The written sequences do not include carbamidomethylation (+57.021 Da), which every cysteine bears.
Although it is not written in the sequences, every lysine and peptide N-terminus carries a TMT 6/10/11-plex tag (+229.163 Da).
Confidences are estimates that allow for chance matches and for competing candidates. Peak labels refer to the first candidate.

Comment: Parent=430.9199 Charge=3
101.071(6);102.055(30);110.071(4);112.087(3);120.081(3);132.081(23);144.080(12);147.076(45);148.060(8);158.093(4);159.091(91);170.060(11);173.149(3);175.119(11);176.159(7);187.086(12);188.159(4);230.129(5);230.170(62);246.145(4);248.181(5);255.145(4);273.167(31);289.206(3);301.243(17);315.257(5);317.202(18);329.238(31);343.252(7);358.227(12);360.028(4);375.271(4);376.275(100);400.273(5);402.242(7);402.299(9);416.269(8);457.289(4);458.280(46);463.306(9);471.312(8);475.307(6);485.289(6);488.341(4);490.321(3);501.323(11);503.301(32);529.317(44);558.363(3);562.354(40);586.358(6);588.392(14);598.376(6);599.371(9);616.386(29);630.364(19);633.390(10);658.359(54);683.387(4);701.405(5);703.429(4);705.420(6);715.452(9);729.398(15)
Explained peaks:
y1 +K	376.275
y2 +W	562.354
y3 +A	633.390
y3(2+)	317.202
b1 +V	329.238
b2 +E	458.280
b3 +A	529.317
b4 +E	658.359
b5 +A	729.398
y2-17(2+)	273.167
a1	301.243
a3	501.323
a4	630.364
a5	701.405
E immonium	102.055
W immonium	159.091
cleaved tag	230.170
Possible peptides:
1. VEAEAWK (confidence 98%)
PTMs: only the fixed ones; Chemical formula: C54[13C]8H97N11[15N]2O16; Calculated monoisotopic mass: 1289.7385 Da; Bond coverage: 6 of 6; Stretches of unproven order: none

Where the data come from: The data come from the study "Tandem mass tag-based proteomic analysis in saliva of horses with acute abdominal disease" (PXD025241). Taxon: Equus caballus. The study asks how the salivary proteome of horses changes with acute abdominal disease, to find possible biomarkers. Saliva from diseased horses and healthy horses was labelled with TMT 6-plex and run in multiplexed sets, each containing a pooled internal standard. Sample details: material: saliva; mixed conditions: acute abdominal disease and healthy horses with pooled internal standard. The protein sample was treated with trypsin for digestion. Spectrometer: Q Exactive Plus.